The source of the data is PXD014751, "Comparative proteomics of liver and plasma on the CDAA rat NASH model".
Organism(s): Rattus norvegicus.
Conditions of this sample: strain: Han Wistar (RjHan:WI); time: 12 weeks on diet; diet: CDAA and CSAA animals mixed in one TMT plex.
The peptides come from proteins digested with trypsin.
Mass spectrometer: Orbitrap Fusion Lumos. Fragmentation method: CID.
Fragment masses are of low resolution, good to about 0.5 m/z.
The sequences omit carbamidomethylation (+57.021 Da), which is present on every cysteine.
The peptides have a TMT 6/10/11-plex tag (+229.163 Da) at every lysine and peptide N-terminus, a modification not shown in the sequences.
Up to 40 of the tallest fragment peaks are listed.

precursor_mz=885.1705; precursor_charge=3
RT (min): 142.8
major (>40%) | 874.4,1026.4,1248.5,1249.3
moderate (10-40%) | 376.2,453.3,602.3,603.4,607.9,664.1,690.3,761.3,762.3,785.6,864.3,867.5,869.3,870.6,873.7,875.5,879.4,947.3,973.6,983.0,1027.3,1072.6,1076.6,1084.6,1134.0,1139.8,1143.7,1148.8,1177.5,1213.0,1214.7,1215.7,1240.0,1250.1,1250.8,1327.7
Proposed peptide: ASNTSALPINQIAAVSQRPEK 99%
PTMs: only the fixed ones
Molecular formula: C109[13C]8H199N31[15N]2O36
Precursor mass error: -2.6 ppm
Share of listed intensity explained: 65%
Cleavages seen: 14 of 20
Organism: Rattus norvegicus
Observed mass: 2652.490 Da
Matched peaks: 376.2 is y1, 602.3 is y3, 607.9 is y9^2, 664.1 is b11^2, 690.3 is b5, 761.3 is b6, 762.3 is b6 M+1, 785.6 is y12^2, 874.4 is b7, 875.5 is b7 M+1, 879.4 is precursor-18^3, 947.3 is y15^2, 973.6 is y6, 983.0 is y16^2, 1026.4 is y17^2 or b18^2, 1072.6 is y7, 1076.6 is y18^2, 1084.6 is b9, 1134.0 is y19^2, 1139.8 is b20^2, 1143.7 is y8, 1177.5 is y20^2, 1214.7 is y9, 1215.7 is y9 M+1, 1327.7 is y10